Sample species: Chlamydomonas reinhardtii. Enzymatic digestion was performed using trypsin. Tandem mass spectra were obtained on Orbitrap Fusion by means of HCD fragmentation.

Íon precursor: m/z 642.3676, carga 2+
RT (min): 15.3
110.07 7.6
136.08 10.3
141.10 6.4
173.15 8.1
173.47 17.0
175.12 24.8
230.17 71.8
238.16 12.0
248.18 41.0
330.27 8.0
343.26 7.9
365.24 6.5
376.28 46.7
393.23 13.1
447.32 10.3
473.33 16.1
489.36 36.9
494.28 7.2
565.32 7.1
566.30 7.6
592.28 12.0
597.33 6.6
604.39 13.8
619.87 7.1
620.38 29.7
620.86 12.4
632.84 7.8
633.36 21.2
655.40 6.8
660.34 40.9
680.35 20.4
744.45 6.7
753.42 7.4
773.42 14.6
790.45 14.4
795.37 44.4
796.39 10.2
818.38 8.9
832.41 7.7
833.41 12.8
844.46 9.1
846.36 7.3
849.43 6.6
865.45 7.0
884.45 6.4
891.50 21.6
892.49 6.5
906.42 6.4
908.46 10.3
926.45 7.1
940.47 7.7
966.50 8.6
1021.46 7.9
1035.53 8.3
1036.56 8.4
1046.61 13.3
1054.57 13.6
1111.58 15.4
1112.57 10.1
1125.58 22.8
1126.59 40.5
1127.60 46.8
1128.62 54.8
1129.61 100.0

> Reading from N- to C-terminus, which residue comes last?
That is lysine (K).

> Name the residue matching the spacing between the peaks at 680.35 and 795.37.
The difference is 115.02, which corresponds to aspartate (D), residue mass 115.03.

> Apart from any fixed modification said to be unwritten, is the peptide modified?
Yes - a TMT 6/10/11-plex tag on the N-terminus and a TMT 6/10/11-plex tag on K7.

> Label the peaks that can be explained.
* 376.28 = y(1) +K(tmt)
* 489.36 = y(2) +I
* 604.39 = y(3) +D
* 790.45 = y(5) +AD
* 891.50 = y(6) +T
* 393.23 = b(1) +(tmt)-Y
* 494.28 = b(2) +T
* 565.32 = b(3) +A
* 680.35 = b(4) +D
* 795.37 = b(5) +D
* 908.46 = b(6) +I
* 773.42 = y(5)-NH3
* 365.24 = a(1)
* 633.36 = precursor-H2O(2+)
* 136.08 = immonium Y
* 230.17 = tag ion

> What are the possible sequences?
(tmt)-YTADDIK(tmt)
Probability: 0.99

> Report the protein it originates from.
J domain-containing protein (CHLRE_02g110250v5, A0A2K3E2V5), residues 240 to 246.

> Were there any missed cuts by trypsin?
None.